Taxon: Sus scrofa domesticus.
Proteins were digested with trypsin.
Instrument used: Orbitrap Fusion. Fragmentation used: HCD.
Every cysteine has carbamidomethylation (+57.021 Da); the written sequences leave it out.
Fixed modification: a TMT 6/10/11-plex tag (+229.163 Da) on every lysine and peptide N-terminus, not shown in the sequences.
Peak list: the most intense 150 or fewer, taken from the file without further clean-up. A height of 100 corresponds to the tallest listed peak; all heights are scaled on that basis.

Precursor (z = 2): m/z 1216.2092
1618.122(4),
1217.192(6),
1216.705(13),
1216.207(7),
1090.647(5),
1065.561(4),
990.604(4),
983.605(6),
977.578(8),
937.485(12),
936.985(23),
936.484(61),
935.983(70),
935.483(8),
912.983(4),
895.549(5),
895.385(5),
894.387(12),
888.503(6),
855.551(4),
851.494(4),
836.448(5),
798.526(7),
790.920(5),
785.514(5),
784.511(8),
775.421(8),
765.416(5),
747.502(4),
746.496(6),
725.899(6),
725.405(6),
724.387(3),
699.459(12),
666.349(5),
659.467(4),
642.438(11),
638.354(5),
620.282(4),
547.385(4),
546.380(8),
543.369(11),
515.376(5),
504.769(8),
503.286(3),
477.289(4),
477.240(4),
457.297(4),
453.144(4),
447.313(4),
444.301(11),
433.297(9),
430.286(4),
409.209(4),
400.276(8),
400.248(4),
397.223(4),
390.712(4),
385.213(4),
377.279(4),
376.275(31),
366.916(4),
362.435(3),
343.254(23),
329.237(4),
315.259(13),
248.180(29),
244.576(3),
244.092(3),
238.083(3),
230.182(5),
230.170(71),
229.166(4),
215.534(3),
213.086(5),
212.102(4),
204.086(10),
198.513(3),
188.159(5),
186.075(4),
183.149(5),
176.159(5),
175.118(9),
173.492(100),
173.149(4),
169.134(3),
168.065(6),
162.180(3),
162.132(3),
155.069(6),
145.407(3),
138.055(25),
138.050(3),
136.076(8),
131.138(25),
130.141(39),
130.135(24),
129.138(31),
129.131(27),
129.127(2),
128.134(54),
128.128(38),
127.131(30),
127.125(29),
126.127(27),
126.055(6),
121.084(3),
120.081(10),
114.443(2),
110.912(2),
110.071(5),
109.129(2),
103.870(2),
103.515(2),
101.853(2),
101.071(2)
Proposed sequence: ITVVGVGQVGMACAISILGK - confident, 99%
Mods: only the fixed ones
Elemental formula: C102[13C]8H193N25[15N]2O29S2
Theoretical neutral mass: 2430.4108 Da
Precursor error: -2.9 ppm
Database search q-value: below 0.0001
Peak identities:
- intact tag, 230.170
- reporter, 128.134
- reporter, 130.141
- reporter, 128.128
- reporter, 129.138
- y1, 376.275
- reporter, 127.131
- reporter, 127.125
- reporter, 129.131
- reporter, 126.127
- reporter, 131.138
- reporter, 130.135
- b1, 343.254
- a1, 315.259
- prec 2+ isotope, 1216.705
- b5, 699.459
- b3, 543.369
- b4, 642.438
- b2, 444.301
- y2, 433.297
- y3, 546.380
- prec 2+, 1216.207
- b6, 798.526
- y5, 746.496
- b8, 983.605
- a3, 515.376
- y10-NH3 2+, 638.354
- y8, 1090.647
- b7, 855.551
- y3 isotope, 547.385
- y5 isotope, 747.502
- y4, 659.467
- y1 isotope, 377.279
- reporter, 129.127
- Q immonium, 101.071